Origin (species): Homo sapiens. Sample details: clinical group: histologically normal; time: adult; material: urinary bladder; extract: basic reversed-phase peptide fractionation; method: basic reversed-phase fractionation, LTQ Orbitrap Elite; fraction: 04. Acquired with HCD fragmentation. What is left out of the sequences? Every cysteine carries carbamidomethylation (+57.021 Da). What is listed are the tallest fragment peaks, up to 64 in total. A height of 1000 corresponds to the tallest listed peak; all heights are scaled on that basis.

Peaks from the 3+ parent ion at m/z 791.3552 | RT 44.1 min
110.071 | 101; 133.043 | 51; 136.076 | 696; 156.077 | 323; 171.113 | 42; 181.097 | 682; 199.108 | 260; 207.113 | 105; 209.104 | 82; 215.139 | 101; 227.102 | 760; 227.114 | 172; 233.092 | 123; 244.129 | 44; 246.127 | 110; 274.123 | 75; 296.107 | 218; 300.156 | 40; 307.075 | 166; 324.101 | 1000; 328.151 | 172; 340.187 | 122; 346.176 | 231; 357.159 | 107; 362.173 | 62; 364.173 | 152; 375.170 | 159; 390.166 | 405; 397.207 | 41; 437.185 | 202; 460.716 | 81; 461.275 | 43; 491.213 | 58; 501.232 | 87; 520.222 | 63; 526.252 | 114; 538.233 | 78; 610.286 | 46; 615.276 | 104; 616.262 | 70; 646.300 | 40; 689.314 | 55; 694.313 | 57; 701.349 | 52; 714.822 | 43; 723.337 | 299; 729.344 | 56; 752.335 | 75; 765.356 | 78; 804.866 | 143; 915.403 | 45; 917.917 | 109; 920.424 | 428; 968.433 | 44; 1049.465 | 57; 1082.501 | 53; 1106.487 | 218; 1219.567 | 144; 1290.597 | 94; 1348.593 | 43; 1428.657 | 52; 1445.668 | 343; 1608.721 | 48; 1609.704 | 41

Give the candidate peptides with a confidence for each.
YCLTPEYPELGEPAHNHHAH
ID confidence: firm, 99%
Lower-ranked matches: none in contention

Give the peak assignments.
110.071 imm(H), 133.043 imm(C(cam)), 136.076 imm(Y), 156.077 y1, 171.113 int(LG), 181.097 int(TP-18), 199.108 int(TP), 209.104 y2-18, 215.139 int(LT), 227.102 int(PE), 227.114 y2, 246.127 int(CL-28), 274.123 int(CL), 296.107 a2, 300.156 int(ELG), 324.101 b2, 328.151 int(TPE), 340.187 int(PEL), 357.159 int(CLT-18), 364.173 y3, 375.170 int(CLT), 390.166 int(PEY), 397.207 int(PELG), 437.185 b3, 460.716 y8^2+, 491.213 int(TPEY), 501.232 y4, 520.222 b4-18, 526.252 int(PELGE), 538.233 b4, 610.286 y11^2+, 615.276 y5, 616.262 int(PEYPE), 694.313 int(PAHNHH), 714.822 y13-17^2+, 723.337 y13^2+, 729.344 int(PEYPEL), 752.335 y6, 804.866 y14^2+, 917.917 y16^2+, 920.424 y8, 968.433 y17^2+, 1049.465 y9, 1106.487 y10, 1219.567 y11, 1445.668 y13, 1608.721 y14

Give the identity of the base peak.
The ion at m/z 324.101 is b2, corresponding to the first 2 residues (YC), charge 1+.